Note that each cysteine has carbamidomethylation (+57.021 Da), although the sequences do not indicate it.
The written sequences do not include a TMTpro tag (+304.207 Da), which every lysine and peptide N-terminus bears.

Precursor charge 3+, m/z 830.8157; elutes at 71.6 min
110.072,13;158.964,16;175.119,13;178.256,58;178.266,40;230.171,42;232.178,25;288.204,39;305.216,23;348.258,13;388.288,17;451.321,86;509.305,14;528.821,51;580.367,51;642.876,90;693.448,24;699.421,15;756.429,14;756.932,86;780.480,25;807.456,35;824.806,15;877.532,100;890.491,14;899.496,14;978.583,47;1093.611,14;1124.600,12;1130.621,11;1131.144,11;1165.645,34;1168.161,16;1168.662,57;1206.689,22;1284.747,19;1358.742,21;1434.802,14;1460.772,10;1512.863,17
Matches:
1. GFKDLDLDTPSIEK: 99%
PTMs: only the fixed ones; Chemical formula: C94[13C]21H187N19[15N]6O34; Theoretical neutral mass: 2489.4199 Da; Mass error: +2.2 ppm; Protein: Ryanodine receptor 2 (Ryr2, E9Q401); Residues: 2905-2918; Observed mass: 2489.425 Da; Order not shown by the fragments: G1-F2, K3-D4, L5-D6
Fragment matches:
110.072,13 <?>;158.964,16 <?>;175.119,13 <?>;178.256,58 <?>;178.266,40 <?>;230.171,42 <?>;232.178,25 <?>;288.204,39 <?>;305.216,23 <cleaved tag>;348.258,13 <?>;388.288,17 <?>;451.321,86 <y1+>;509.305,14 <b2+>;528.821,51 <b4++>;580.367,51 <y2+>;642.876,90 <b6++>;693.448,24 <y3+>;699.421,15 <b7++>;756.429,14 <?>;756.932,86 <b8++>;780.480,25 <y4+>;807.456,35 <b9++>;824.806,15 <precursor-H2O+++>;877.532,100 <y5+>;890.491,14 <b11-H2O++>;899.496,14 <b11++>;978.583,47 <y6+>;1093.611,14 <y7+>;1124.600,12 <?>;1130.621,11 <?>;1131.144,11 <?>;1165.645,34 <?>;1168.161,16 <?>;1168.662,57 <?>;1206.689,22 <y8+>;1284.747,19 <b6+>;1358.742,21 <?>;1434.802,14 <y10+>;1460.772,10 <?>;1512.863,17 <b8+>

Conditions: The sample under study is from Mus musculus. Recorded for this sample: material: heart. The peptides result from digestion with trypsin. Instrument used: Orbitrap Fusion Lumos. Fragmentation used: HCD.